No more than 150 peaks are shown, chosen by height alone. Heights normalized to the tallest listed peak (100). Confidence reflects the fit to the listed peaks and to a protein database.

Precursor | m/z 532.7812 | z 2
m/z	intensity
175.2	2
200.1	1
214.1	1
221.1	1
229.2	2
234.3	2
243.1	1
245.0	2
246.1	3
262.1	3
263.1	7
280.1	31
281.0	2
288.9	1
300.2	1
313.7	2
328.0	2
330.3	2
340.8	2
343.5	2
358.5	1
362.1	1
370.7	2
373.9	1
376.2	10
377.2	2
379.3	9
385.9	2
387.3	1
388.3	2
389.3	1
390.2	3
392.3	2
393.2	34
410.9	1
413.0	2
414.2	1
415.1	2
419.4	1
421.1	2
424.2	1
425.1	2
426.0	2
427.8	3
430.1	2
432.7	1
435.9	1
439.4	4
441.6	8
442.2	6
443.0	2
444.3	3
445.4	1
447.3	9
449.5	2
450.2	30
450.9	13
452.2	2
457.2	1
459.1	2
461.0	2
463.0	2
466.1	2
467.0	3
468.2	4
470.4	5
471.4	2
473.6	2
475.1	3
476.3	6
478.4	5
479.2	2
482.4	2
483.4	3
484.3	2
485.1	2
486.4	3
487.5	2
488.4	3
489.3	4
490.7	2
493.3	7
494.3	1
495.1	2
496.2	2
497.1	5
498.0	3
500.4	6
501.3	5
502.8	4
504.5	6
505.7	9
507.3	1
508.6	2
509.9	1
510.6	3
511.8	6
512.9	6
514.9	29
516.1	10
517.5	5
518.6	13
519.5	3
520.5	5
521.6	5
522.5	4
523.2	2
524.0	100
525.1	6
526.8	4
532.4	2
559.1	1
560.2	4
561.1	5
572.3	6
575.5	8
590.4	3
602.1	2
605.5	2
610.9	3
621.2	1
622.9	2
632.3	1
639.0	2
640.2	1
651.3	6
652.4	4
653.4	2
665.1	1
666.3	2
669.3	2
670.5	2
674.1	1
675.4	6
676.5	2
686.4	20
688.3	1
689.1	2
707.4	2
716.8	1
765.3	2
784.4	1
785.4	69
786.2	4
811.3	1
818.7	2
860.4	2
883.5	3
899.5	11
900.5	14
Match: (+229.16)-DVQNVNF [highly likely, 95%]
Elemental formula: C44[13C]4H74N11[15N]O15; Monoisotopic mass: 1063.5501 Da; Mass error: -2.1 ppm; Bond coverage: 5 of 6; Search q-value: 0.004; Protein's organism: Rattus norvegicus; Cleavage: one end was not made by the enzyme; Order not shown by the fragments: D1-V2
What each peak is: 262.1 y2-H2O+; 263.1 y2-NH3+; 280.1 y2+; 379.3 y3+; 444.3 b2+; 445.4 b2+ M+1; 476.3 y4-NH3+; 493.3 y4+; 494.3 y4+ M+1; 524.0 precursor-H2O++; 572.3 b3+; 686.4 b4+; 785.4 b5+; 899.5 b6+

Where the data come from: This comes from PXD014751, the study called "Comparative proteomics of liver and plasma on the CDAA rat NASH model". Sample: Rattus norvegicus. Recorded for this sample: strain: Han Wistar (RjHan:WI); time: 12 weeks on diet; diet: CDAA and CSAA animals mixed in one TMT plex. Proteolysis was carried out with trypsin. Tandem mass spectra were obtained on Orbitrap Fusion Lumos by means of CID fragmentation. Fragment tolerance: 0.5 m/z.